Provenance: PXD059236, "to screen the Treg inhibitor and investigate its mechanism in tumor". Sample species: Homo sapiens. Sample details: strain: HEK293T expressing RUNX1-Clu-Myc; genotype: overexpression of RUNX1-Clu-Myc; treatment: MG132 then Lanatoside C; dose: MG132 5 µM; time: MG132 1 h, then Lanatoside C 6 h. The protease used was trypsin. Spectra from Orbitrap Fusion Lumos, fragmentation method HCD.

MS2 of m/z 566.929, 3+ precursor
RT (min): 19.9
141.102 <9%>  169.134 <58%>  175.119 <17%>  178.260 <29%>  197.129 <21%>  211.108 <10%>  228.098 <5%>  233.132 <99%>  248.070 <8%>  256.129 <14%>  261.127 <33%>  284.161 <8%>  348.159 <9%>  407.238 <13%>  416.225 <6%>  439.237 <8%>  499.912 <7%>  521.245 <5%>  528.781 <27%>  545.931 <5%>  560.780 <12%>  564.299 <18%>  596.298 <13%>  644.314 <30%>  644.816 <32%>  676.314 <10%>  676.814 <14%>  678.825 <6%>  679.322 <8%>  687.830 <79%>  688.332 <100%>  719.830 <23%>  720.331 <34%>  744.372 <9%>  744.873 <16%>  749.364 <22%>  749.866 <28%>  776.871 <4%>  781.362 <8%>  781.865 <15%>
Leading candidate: M(ox)LSC(cam)AGADRLQTGM(ox)R
Confidence in the match: 0.90
Modifications: oxidation on M1, carbamidomethylation on C4 and oxidation on M14 | Bond coverage: 6 of 14 | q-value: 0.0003 | Observed mass: 1697.765 Da | Order not fixed by the main ion series: M1-L2, G6-D8, R9-M14
Annotation: 175.119 = y1 | 197.129 = b2-CH4SO | 233.132 = a2 | 261.127 = b2 | 284.161 = b3-CH4SO | 348.159 = b3 | 407.238 = y7-CH4SO^2 | 416.225 = y4-CH4SO | 439.237 = y7^2 | 528.781 = y10-CH4SO^2 | 560.780 = y10^2 | 564.299 = y11-CH4SO^2 | 596.298 = y11^2 | 644.314 = y12-CH4SO^2 | 644.816 = y12-CH4SO^2 13C | 676.314 = y12^2 | 676.814 = y12^2 13C | 687.830 = y13-CH4SO^2 | 688.332 = y13-CH4SO^2 13C | 719.830 = y13^2 | 720.331 = y13^2 13C